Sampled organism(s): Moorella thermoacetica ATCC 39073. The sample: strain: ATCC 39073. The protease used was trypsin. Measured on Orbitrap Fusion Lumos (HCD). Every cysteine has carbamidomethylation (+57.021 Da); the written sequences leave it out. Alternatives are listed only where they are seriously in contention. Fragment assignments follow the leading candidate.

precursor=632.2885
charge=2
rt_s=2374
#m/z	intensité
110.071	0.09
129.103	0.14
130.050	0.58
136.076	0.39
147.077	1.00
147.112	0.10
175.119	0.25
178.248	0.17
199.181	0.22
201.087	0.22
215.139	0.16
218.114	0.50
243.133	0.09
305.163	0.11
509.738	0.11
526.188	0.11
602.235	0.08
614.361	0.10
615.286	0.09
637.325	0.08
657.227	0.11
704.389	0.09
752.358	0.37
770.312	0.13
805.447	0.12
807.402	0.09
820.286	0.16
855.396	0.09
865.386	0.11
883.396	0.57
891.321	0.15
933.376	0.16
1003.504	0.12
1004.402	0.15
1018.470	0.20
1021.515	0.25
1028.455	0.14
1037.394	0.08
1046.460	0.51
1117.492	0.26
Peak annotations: Imm-H (110.07); y1-17 (130.05); Imm-Y (136.08); y1 (147.08); a2 (199.18); y2-17 (201.09); y2 (218.11); b6 (637.33); b7 (752.36); a8 (855.40); b8-18 (865.39); b8 (883.40); a9 (1018.47); b9-18 (1028.46); y9 (1037.39); b9 (1046.46); b10 (1117.49)
Proposed sequence: IIGDHTDMYAQ (99%)
PTMs: none; Molecular formula: C54H82N14O19S; Precursor error: +1.8 ppm; Explained intensity: 64%; Cleavages seen: 6 of 10; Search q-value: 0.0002; Peptide ends: one end was not made by the enzyme; Order taken from the database: G3-T6